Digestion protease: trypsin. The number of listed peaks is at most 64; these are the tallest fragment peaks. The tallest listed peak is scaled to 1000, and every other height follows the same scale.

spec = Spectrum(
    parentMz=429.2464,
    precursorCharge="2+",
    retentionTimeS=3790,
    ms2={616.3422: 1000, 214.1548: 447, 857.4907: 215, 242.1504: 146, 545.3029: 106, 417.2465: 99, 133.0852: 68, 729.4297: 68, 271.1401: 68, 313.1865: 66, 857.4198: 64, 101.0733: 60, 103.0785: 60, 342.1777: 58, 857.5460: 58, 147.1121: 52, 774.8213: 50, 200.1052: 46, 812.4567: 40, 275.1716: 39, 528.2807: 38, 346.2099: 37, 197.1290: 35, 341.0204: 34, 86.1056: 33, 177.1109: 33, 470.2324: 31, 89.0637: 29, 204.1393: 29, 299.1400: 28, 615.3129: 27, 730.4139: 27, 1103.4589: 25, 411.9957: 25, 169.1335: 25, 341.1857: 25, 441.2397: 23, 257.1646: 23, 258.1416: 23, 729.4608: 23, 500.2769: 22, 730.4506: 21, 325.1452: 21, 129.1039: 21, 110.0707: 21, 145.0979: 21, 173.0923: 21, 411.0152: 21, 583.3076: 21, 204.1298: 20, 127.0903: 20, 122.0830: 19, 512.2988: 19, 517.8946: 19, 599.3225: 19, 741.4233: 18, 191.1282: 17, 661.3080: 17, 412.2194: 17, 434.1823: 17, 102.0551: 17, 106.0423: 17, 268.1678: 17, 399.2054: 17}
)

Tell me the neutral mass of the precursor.
Using (m/z − 1.00728) × 2, the mass is 856.478 Da.

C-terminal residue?
Lysine, K.

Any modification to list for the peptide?
Yes: carbamidomethylation on the N-terminus.

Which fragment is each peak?
616.3422 (y6+); 214.1548 (a2+); 857.4907 (precursor+); 242.1504 (b2+); 545.3029 (y5+); 417.2465 (y4+); 729.4297 (y7+); 271.1401 (internal AQA); 313.1865 (b3+); 342.1777 (internal AQAA); 147.1121 (y1+); 200.1052 (internal AQ); 275.1716 (y2+); 528.2807 (y5-NH3+); 346.2099 (y3+); 441.2397 (b4+); 258.1416 (y2-NH3+); 129.1039 (y1-H2O+); 599.3225 (y6-NH3+)

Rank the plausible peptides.
(cam)-ALAQAAQK (confidence 0.85)

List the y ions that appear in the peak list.
y1, y2, y3, y4, y5, y6 and y7.

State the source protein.
Chaperone protein DnaK (dnaK, A0AAX0RIZ9, Helicobacter pylori), residues 586 to 593.

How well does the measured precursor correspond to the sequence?
The theoretical value, m/z 429.2456, yields a relative error of +1.8 ppm.